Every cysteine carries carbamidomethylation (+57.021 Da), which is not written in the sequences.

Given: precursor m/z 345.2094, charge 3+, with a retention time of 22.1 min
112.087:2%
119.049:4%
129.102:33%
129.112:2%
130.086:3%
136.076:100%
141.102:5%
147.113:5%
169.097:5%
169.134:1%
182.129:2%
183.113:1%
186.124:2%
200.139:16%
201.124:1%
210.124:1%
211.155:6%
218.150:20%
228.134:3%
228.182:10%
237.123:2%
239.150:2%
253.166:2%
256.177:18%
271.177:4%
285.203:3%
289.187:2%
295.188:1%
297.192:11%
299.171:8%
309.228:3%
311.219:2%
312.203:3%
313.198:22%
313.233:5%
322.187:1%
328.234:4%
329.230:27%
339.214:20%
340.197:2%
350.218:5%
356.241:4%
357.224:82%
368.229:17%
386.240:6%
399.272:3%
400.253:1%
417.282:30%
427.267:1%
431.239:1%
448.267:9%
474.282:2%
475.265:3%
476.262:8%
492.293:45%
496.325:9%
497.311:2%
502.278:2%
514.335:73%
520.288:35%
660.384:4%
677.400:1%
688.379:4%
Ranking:
1) RVTYPAKAK, probability 0.99
Modifications: none; Molecular formula: C47H80N14O12; Precursor error: -1.6 ppm; Explained intensity: 83%; Stretches of unproven order: R1-V2
Peak identities: 112.09: immonium R-NH3; 129.10: y1-H2O; 129.11: a1; 130.09: y1-NH3; 136.08: immonium Y; 141.10: PA-CO internal; 147.11: y1; 169.10: PA internal; 200.14: y2-H2O; 201.12: y2-NH3; 218.15: y2; 228.18: a2; 239.15: b2-NH3; 256.18: b2; 271.18: AKA internal; 297.19: PAK internal; 328.23: y3-H2O; 329.23: a3; 339.21: b3-H2O; 340.20: b3-NH3; 357.22: b3; 368.23: PAKA internal; 399.27: y4-H2O; 400.25: y4-NH3; 417.28: y4; 492.29: a4; 497.31: y5-NH3; 502.28: b4-H2O; 514.34: y5; 520.29: b4; 660.38: a6; 677.40: y6; 688.38: b6

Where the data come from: Organism: Homo sapiens. Digestion protocol: none (no protease). Instrument | Orbitrap Fusion Lumos.